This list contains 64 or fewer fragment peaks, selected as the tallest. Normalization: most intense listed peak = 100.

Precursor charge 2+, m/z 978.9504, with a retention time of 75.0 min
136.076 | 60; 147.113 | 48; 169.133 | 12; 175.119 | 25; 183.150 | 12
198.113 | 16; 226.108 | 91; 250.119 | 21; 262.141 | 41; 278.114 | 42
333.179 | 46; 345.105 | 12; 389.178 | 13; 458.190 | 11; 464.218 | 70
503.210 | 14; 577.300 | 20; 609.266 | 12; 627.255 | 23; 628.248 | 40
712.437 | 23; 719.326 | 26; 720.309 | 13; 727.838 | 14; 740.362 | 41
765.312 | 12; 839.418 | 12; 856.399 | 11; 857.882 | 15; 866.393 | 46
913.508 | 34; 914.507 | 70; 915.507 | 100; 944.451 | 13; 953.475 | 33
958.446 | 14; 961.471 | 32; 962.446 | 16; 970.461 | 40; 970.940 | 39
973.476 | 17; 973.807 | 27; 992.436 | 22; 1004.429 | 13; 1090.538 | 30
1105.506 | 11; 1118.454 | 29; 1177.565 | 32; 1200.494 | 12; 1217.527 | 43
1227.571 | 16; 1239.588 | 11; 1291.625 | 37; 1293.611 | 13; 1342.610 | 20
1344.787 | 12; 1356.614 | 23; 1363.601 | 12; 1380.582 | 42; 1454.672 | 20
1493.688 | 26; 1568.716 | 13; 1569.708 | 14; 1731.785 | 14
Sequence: unassigned
Measured neutral mass: 1955.886 Da

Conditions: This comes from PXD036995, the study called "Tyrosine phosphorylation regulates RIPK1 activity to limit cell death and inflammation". Derived from Homo sapiens. The sample: strain: HEK293T; material: cells; genotype: overexpression of Flag-tagged human RIPK1; treatment: anti-Flag pull-down of Flag-RIPK1; extract: anti-Flag immunoprecipitate, in-gel tryptic digest. Protease used: trypsin. Spectra were recorded on Orbitrap Fusion using HCD fragmentation.